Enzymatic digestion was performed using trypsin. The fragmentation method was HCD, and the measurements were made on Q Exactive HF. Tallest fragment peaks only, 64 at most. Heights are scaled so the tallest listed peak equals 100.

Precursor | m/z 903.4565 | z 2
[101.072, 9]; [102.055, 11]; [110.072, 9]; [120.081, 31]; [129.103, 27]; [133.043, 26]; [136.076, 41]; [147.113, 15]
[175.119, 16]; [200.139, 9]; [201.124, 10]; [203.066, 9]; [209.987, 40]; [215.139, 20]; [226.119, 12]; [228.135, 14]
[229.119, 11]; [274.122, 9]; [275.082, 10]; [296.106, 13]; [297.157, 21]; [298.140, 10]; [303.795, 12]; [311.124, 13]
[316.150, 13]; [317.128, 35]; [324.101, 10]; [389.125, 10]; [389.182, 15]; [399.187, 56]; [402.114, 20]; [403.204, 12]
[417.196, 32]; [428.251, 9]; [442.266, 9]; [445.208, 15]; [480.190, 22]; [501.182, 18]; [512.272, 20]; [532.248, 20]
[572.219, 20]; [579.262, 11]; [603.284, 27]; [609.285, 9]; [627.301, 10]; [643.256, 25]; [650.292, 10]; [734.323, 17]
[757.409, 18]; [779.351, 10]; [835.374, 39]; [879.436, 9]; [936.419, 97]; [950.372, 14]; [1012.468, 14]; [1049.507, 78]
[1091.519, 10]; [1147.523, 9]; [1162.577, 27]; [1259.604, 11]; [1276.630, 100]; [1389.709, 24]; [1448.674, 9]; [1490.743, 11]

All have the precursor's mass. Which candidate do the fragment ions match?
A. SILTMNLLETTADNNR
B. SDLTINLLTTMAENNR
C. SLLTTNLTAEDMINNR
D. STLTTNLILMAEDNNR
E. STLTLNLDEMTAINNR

Answer: B, SDLTINLLTTMAENNR. The number of matched b and y ions is 3 for A, 16 for B, 4 for C, 2 for D and 3 for E.

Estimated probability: 99%
Peak annotations: 102.055 is imm E; 175.119 is y1; 200.139 is internal-IN-CO; 201.124 is internal-DL-CO; 203.066 is b2; 215.139 is internal-LT; 228.135 is internal-IN; 229.119 is internal-DL; 298.140 is b3-H2O; 316.150 is b3; 399.187 is b4-H2O; 403.204 is y3; 417.196 is b4; 442.266 is internal-LTIN; 512.272 is b5-H2O; 532.248 is y4; 603.284 is y5; 627.301 is b6-NH3; 734.323 is y6; 757.409 is b7; 835.374 is y7; 936.419 is y8; 1049.507 is y9; 1162.577 is y10; 1259.604 is y11-NH3; 1276.630 is y11; 1389.709 is y12; 1490.743 is y13